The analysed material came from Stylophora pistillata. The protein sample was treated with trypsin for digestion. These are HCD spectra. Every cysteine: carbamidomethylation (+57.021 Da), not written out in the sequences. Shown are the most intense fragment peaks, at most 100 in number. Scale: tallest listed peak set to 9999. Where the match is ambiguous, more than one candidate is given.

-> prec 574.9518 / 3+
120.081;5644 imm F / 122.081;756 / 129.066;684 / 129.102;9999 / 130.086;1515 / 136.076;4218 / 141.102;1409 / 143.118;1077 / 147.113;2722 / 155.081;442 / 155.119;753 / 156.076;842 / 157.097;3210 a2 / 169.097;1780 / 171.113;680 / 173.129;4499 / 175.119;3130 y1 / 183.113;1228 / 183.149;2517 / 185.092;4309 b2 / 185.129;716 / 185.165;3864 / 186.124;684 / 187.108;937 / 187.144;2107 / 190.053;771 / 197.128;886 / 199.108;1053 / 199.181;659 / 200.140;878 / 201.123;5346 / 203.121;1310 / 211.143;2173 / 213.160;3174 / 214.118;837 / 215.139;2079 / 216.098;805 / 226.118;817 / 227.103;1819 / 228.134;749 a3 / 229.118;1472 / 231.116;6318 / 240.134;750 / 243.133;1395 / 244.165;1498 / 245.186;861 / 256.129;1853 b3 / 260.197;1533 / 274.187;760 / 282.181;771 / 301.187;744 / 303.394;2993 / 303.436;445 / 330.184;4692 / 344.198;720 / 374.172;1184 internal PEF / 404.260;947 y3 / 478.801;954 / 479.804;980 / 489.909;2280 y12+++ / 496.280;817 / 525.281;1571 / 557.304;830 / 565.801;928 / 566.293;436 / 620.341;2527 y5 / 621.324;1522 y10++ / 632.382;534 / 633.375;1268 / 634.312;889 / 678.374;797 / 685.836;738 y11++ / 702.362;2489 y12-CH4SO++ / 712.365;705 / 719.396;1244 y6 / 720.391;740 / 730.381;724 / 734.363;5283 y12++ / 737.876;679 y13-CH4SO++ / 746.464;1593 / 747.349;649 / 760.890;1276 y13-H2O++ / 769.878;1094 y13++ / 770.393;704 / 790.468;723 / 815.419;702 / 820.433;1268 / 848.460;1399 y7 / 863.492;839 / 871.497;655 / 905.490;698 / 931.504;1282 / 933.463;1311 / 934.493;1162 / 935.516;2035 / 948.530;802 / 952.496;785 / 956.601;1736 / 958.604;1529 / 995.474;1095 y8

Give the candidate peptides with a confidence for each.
{"SPAPEFVM[+15.9949]EVTDKTR": 0.99}